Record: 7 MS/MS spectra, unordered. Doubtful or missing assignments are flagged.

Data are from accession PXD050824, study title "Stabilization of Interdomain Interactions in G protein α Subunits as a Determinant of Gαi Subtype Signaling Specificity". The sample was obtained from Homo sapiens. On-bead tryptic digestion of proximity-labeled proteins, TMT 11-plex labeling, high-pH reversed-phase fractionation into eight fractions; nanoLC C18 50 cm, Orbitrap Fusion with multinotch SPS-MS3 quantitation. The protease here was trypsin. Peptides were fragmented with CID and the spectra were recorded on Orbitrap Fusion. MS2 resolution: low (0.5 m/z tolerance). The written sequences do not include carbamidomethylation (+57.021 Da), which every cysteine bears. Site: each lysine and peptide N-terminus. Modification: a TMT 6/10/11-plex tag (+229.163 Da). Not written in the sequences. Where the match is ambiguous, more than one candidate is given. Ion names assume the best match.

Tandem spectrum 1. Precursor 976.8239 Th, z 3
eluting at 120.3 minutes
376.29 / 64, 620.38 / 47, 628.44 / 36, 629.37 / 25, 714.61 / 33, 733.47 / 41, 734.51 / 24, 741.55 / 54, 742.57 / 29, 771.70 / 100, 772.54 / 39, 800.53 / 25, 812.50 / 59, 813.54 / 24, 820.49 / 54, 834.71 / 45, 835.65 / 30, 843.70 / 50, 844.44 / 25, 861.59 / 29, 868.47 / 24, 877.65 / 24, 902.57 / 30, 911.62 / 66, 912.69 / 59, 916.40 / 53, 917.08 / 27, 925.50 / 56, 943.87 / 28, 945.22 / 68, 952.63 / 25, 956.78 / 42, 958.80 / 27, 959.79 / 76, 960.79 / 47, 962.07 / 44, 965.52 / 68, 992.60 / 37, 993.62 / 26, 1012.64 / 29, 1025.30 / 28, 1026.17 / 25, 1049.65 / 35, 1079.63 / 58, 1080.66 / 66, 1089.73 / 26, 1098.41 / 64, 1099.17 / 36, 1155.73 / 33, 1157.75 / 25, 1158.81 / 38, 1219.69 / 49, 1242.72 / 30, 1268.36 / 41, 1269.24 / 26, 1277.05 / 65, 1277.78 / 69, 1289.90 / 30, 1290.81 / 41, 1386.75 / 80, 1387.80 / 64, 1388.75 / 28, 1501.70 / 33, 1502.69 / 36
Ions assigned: y10 (1386.75), b7 (911.62), b21^2+ (1277.05), b18^2+ (1098.41), y1 (376.29), y10 iso1 (1387.80), b6 (812.50), y7 (1079.63), b15^2+ (925.50), b5 (741.55), b20^2+ (1219.69), y3 (620.38), b10 (1290.81), y4 (733.47), y6 (992.60), y11 iso1 (1502.69), b4 (628.44), b11^2+ (714.61), y11 (1501.70), y8 (1242.72), y5 (861.59), b5 iso1 (742.57), b8 (1012.64), y14^2+ (958.80), y6 iso1 (993.62), b18-18^2+ (1089.73), b13^2+ (800.53), b9-18 (1157.75), y13^2+ (877.65), b6 iso1 (813.54), y4 iso1 (734.51), y13-18^2+ (868.47)
Top hit: NNVAIAVTYN(+0.98)HDGSYSMQIEDK
Estimated probability: 0.80
Other candidates: another sequence or form (confidence 0.20)

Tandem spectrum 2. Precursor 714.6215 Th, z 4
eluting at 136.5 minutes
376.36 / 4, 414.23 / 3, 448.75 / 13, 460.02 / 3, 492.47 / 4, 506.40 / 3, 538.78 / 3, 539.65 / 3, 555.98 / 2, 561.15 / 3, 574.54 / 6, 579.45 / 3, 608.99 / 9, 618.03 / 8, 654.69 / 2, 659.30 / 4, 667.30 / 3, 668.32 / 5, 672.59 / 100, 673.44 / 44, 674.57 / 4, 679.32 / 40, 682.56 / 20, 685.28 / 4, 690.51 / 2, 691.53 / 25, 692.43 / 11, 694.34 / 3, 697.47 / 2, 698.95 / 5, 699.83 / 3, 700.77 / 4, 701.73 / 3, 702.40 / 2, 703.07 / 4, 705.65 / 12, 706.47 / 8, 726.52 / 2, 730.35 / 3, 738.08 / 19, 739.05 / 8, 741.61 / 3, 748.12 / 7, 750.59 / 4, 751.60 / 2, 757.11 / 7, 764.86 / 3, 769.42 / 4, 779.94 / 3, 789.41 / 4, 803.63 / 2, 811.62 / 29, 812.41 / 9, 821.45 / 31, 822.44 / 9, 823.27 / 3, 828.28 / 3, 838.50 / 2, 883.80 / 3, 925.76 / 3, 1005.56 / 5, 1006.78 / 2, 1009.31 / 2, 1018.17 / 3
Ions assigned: y13^2+ (672.59), y19^3+ (679.32), b5 (821.45), y15^2+ (811.62), b10^2+ (691.53), y14^2+ (738.08), y13^3+ (448.75), b5 iso1 (822.44), b7 (1005.56), b2 (506.40)
Top hit: IYAEDPSNN(+0.98)FMPVAGPLVHLSTPR
Estimated probability: 0.50
Other candidates: IYAEDPSN(+0.98)NFMPVAGPLVHLSTPR (confidence 0.45)
From protein: Methylcrotonoyl-CoA carboxylase subunit alpha, mitochondrial (MCCC1, Q96RQ3)
Residues: 386-409

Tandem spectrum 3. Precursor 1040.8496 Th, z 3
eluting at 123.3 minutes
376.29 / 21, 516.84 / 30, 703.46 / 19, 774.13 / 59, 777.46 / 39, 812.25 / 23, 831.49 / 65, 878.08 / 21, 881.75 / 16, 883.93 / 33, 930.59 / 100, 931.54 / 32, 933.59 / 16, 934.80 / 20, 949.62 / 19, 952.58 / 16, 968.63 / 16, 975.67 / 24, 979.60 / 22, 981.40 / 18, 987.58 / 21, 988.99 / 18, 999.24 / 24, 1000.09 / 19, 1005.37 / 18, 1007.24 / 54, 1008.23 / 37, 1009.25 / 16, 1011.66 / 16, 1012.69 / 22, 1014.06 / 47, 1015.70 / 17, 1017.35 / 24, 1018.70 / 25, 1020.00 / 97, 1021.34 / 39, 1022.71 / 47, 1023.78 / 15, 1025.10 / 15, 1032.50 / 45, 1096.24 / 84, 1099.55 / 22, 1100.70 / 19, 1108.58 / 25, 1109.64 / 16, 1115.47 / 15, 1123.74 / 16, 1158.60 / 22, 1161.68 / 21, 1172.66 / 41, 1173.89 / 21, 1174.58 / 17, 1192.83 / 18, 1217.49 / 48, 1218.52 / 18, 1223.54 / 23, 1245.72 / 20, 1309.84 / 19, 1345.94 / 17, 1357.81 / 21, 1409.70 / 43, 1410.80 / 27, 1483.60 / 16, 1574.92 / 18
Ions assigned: b8 (930.59), y17^2+ (1096.24), b7 (831.49), y11^2+ (774.13), b18^2+ (1007.24), y10 (1409.70), b21^2+ (1172.66), y4 (777.46), y13^2+ (883.93), b8 iso1 (931.54), y10 iso1 (1410.80), y7 (1108.58), y8 (1223.54), y6 (979.60), y1 (376.29), b17^2+ (949.62), b5 (703.46), b14 (1574.92), y15-18^2+ (988.99), y7 iso1 (1109.64), b20^2+ (1115.47)
Top hit: SIMAAAGVPVVEGYHGEDQ(+0.98)SDQCLK
Estimated probability: 0.98
Intensity explained: 42%
Backbone bonds with an ion: 12 of 24
From protein: Methylcrotonoyl-CoA carboxylase subunit alpha, mitochondrial (MCCC1, Q96RQ3)
Residues: 168-192
Order not fixed by the main ion series: S1-A5, A6-G7, P9-E12, G13-Y14, G16-E17, Q22-L24

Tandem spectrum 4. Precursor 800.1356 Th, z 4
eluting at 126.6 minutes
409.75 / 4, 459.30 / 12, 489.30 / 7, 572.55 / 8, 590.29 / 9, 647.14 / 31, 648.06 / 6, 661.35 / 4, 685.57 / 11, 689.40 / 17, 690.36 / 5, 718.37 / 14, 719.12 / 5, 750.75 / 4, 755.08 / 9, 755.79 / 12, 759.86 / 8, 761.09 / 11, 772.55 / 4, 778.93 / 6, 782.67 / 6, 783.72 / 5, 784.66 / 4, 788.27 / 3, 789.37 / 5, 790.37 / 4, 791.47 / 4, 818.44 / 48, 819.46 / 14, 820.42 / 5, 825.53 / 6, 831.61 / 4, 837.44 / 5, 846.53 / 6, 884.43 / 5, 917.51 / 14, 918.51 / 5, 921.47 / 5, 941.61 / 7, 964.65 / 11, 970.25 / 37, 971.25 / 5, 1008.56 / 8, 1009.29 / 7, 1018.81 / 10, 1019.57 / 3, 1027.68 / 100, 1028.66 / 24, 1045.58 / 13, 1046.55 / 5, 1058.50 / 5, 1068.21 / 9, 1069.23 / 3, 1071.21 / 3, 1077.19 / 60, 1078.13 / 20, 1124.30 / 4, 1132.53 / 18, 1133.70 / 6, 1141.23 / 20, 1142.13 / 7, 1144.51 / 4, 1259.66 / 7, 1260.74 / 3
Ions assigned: y17^2+ (1027.68), y18^2+ (1077.19), b6 (818.44), y16^2+ or b24^3+ (970.25), y16^3+ (647.14), y19^2+ (1141.23), b5 (689.40), b6 iso1 (819.46), b7 (917.51), y18^3+ (718.37), b8 (1045.58), b7^2+ (459.30), y17^3+ (685.57), y19^3+ (761.09), b16^2+ (964.65), b4 (590.29), y18-18^2+ (1068.21), b10 (1259.66), y15^2+ (941.61), b3 (489.30), b5 iso1 (690.36), y8 (1058.50), b8 iso1 (1046.55), y7 (921.47), b7 iso1 (918.51), y5 (661.35), b10 iso1 (1260.74)
Top hit: SGDTVEVQVN(+0.98)GNLVREPDHMELEEDR
Estimated probability: 0.85
Other candidates: another sequence or form (confidence 0.15)
Intensity explained: 66%
Backbone bonds with an ion: 13 of 25
From protein: Proton-coupled zinc antiporter SLC30A1 (SLC30A1, Q9Y6M5)
Residues: 214-239
Order not fixed by the main ion series: S1-D3, N12-E16, P17-D18, M20-E21, L22-R26

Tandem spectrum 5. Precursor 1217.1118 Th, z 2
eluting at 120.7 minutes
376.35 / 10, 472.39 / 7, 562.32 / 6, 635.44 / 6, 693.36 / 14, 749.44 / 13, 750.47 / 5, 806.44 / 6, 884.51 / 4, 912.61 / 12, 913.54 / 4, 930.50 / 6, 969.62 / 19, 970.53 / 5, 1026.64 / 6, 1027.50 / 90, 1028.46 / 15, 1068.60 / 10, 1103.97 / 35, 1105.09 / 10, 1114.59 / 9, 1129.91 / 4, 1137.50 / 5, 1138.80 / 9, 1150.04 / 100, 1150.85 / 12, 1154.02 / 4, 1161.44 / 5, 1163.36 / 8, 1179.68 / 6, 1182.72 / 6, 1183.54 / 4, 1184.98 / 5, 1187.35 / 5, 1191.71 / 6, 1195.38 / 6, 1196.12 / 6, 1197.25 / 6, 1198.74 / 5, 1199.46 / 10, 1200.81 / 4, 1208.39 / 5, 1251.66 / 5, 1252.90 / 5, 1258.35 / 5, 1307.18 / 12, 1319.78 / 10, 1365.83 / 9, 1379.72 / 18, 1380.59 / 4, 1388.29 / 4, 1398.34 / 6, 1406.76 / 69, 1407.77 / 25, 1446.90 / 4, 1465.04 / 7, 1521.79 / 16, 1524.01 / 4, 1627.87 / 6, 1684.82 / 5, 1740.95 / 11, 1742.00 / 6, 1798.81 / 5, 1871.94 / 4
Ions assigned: b6 (1027.50), y10 (1406.76), y10 iso1 (1407.77), y6 (969.62), y11 (1521.79), b6 iso1 (1028.46), y4 (693.36), b4 (749.44), b5 (912.61), b12 (1740.95), y1 (376.35), y9 (1319.78), y7 (1068.60), b7 (1114.59), b9 (1365.83), b2 (472.39), y8 (1182.72), y5 (806.44), b12 iso1 (1742.00), y3 (562.32), b11 (1627.87), b3 (635.44), y12 (1684.82), y13 (1798.81), precursor-18^2+ (1208.39), y6 iso1 (970.53), b8 (1251.66), b4 iso1 (750.47), b5 iso1 (913.54), a5 (884.51), b10-18 (1446.90), b13 (1871.94), y8 iso1 (1183.54)
Top hit: LEYNYN(+0.98)SHNVYIMADK
Estimated probability: 0.98
Intensity explained: 57%
Backbone bonds with an ion: 13 of 15
From protein: Green fluorescent protein (GFP, P42212)
Residues: 141-156
Order not fixed by the main ion series: L1-E2, A14-D15

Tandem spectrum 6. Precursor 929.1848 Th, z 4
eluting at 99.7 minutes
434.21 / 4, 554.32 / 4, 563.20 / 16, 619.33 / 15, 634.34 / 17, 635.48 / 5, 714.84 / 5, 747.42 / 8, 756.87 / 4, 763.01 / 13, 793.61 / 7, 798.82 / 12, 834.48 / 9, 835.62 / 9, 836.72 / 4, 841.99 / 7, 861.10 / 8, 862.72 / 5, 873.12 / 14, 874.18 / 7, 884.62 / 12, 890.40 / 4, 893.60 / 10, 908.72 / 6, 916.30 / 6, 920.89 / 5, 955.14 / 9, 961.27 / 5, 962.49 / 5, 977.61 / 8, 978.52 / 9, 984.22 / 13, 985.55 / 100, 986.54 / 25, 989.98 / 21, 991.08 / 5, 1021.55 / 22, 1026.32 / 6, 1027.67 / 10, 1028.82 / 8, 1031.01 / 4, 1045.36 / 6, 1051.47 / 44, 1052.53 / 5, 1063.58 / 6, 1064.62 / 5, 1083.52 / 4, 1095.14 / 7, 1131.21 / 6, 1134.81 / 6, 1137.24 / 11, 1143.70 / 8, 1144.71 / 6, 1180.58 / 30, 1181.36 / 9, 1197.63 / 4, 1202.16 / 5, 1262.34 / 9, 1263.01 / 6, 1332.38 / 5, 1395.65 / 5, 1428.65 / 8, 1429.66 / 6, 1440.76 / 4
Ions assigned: none made
Top hit: no confident match

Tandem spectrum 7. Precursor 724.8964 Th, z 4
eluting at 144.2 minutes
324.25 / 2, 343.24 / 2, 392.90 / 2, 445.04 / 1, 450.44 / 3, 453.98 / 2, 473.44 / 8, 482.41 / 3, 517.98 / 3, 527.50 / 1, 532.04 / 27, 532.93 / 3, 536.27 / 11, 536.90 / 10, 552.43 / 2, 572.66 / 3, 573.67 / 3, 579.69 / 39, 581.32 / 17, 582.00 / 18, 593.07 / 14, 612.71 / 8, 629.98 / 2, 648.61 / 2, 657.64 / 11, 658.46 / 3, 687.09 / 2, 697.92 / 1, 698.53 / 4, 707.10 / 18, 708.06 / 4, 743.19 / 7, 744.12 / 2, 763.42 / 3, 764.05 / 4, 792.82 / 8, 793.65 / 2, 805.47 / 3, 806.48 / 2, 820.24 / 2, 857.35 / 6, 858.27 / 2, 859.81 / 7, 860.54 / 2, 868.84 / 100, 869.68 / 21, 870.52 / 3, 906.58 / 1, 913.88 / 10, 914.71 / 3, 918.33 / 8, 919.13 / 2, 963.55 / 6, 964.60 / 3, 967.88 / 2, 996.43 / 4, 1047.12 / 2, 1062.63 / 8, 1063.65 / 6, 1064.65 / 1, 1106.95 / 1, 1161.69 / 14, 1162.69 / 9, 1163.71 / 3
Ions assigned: y14^2+ (868.84), y14^3+ (579.69), b8^2+ (532.04), y11^2+ (707.10), b9^2+ (581.32), y9^2+ (593.07), b9 (1161.69), y8^2+ (536.27), y10^2+ (657.64), b15^2+ (913.88), b9 iso1 (1162.69), y15^2+ (918.33), b8 (1062.63), b12^2+ (743.19), b7 (963.55), b8 iso1 (1063.65), b7 iso1 (964.60), y6^2+ (450.44), b5 (805.47), y12^2+ (763.42), y3-18 (552.43), b5 iso1 (806.48)
Top hit: GEELFTGVVPILVELDGDVN(+0.98)GHK
Estimated probability: 0.95
Intensity explained: 66%
Backbone bonds with an ion: 10 of 22
From protein: Green fluorescent protein (GFP, P42212)
Residues: 4-26
Order not fixed by the main ion series: G1-F5, T6-G7, P10-I11, D16-G17, D18-K23